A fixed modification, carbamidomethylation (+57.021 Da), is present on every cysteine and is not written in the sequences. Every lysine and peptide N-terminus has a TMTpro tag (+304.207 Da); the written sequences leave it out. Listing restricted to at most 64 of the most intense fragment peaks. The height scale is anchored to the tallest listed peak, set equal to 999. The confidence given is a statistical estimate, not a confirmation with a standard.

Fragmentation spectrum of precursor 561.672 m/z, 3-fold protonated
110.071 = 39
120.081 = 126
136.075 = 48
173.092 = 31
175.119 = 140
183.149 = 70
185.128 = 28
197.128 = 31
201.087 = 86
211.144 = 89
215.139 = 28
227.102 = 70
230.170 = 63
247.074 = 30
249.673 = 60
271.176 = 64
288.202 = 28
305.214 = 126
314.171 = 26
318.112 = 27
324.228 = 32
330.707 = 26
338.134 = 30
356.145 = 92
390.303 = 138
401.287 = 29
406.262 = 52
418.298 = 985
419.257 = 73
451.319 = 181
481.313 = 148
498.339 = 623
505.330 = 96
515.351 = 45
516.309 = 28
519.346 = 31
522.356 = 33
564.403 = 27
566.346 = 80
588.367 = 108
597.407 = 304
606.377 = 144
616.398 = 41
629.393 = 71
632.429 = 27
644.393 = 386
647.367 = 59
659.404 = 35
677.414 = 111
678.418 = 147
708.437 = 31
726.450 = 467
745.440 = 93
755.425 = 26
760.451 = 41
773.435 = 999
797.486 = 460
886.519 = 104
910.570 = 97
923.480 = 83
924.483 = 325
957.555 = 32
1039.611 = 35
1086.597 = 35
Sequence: LPEELAEVPLIR
How sure: 0.99
Formula: C71[13C]7H132N16[15N]2O22
Intensity explained: 74%
Stretches of unproven order: none
What each peak is: 175.119 (y1), 288.202 (y2), 401.287 (y3), 498.339 (y4), 249.673 (y4++), 597.407 (y5), 726.450 (y6), 797.486 (y7), 910.570 (y8), 1039.611 (y9), 418.298 (b1), 515.351 (b2), 644.393 (b3), 773.435 (b4), 886.519 (b5), 957.555 (b6), 1086.597 (b7), 271.176 (y2-NH3), 481.313 (y4-NH3), 708.437 (y6-H2O), 755.425 (b4-H2O), 390.303 (a1), 616.398 (a3), 745.440 (a4), 173.092 (internal AE-CO), 183.149 (internal PL-CO), 185.128 (internal LA), 197.128 (internal VP), 201.087 (internal AE), 211.144 (internal PL), 227.102 (internal PE), 314.171 (internal ELA), 324.228 (internal PLI), 338.134 (internal PEE-H2O), 356.145 (internal PEE), 305.214 (whole tag)

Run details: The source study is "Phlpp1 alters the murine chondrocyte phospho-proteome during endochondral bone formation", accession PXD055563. The sample comes from Mus musculus. The sample: material: chondrocytes; extract: total protein (unenriched); fraction: 02. The proteins had been digested by trypsin. Acquisition was done on Orbitrap Fusion Lumos.